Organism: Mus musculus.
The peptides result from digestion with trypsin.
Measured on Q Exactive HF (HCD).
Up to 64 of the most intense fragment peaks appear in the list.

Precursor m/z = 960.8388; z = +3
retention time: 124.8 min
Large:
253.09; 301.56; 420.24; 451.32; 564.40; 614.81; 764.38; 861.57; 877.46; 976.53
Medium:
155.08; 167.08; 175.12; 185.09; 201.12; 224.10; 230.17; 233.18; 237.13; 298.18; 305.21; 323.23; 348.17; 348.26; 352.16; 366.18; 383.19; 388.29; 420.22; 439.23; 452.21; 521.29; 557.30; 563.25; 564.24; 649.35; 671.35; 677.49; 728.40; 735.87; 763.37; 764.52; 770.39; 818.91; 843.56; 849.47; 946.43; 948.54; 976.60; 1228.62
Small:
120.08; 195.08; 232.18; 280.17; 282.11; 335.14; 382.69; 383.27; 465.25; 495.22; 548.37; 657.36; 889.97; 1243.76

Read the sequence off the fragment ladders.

Since the precursor at m/z 960.8388 has charge 3+, its neutral mass is 2879.495 Da.

From a start of water plus a proton (19.018), the y ions read from the C-terminal end:
y1 451.32: +432.30 = K(+304.21)
y2 564.40: +113.08 = L/I
y3 677.49: +113.09 = L/I
y4 764.52: +87.03 = S
y5 861.57: +97.05 = P
y6 976.60: +115.03 = D
y(n) 1243.76: +267.16 = a gap, not read here
Subtracting the last y ion from MH+: 1636.74 = a gap, not read here

b ladder (N-terminus first), start = proton (1.007):
b1 420.24: +419.23 = D with the terminal +304.21
b2 521.29: +101.05 = T
b3 649.35: +128.06 = Q
b4 764.38: +115.03 = D
b5 877.46: +113.08 = L/I
b6 976.53: +99.07 = V
b8 1228.62: +252.09 = a gap, perhaps D + H

b 1228.62 plus y 1243.76 differs from the neutral mass plus two protons by 409.13 = a gap, not read here

So far the sequence reads [TMTpro]-DTQDLV[gap 252.09][gap 409.13][gap 267.16]DPSLLK[TMTpro], with masses in place of the unread parts. Any L could be I.

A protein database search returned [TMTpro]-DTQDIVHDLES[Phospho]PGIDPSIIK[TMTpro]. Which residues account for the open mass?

- HD: calculated 252.086, observed 252.09
- LES[Phospho]: calculated 409.125, observed 409.13
- PGI: calculated 267.158, observed 267.16
The peptide's calculated mass is 2879.481 Da.

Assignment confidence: 0.99
Fragment assignments: 155.08 is PG internal, 167.08 is PS-H2O internal, 185.09 is PS internal, 201.12 is SI internal, 237.13 is VH internal, 253.09 is HD internal, 280.17 is PSI-H2O internal, 298.18 is PSI internal, 305.21 is intact tag, 352.16 is VHD internal, 366.18 is HDL internal, 383.19 is PGID internal, 420.24 is b1, 451.32 is y1, 465.25 is DIVH internal, 495.22 is HDLE internal, 521.29 is b2, 557.30 is b7^2+, 564.40 is y2, 614.81 is b8^2+, 649.35 is b3, 671.35 is b9^2+, 677.49 is y3, 735.87 is b10^2+, 764.38 is b4, 764.52 is y4, 770.39 is b11-H3PO4^2+, 818.91 is b12-H3PO4^2+, 843.56 is y5-H2O, 849.47 is a5, 861.57 is y5, 877.46 is b5, 948.54 is a6, 976.53 is b6, 976.60 is y6, 1228.62 is b8, 1243.76 is y9